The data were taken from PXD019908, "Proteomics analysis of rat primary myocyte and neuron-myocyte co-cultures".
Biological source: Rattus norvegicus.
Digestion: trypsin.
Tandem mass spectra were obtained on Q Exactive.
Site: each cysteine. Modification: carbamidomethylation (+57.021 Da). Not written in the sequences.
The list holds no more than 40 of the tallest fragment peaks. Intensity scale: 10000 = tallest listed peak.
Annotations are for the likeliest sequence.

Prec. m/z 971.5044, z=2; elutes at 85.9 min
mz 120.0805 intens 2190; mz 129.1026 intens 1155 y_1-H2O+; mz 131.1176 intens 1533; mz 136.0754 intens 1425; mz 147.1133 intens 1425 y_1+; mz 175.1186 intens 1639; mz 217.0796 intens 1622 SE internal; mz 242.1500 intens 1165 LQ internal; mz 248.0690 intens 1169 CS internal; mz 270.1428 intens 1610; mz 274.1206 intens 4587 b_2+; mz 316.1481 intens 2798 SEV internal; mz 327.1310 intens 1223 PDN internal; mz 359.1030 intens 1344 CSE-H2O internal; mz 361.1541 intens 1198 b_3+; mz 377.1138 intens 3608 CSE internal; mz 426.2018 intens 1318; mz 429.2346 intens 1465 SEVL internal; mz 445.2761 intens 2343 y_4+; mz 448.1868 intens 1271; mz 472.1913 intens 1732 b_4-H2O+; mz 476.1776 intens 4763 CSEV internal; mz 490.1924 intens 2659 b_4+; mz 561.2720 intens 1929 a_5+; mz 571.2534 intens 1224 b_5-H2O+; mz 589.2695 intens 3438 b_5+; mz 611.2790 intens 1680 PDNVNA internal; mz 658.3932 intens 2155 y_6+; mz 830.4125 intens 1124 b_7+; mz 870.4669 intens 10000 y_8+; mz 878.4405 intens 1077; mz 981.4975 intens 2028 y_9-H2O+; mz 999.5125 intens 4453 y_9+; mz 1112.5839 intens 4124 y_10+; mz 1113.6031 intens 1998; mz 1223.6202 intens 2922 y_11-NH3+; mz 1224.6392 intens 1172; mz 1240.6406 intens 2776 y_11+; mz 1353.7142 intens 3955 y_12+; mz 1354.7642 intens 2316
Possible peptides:
- ICSEVLQLEPDNVNALK | 0.99
Modifications: only the fixed ones
Molecular formula: C83H140N22O29S
Calculated mass: 1940.9877 Da
Matched intensity: 81%
Backbone bonds with an ion: 11 of 16
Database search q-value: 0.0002
From protein: DnaJ homolog subfamily C member 3 (Dnajc3, Q9R0T3)
Protein positions: 328-344
Organism: Rattus norvegicus
Order not shown by the fragments: I1-C2, P10-D11, N12-V13, N14-L16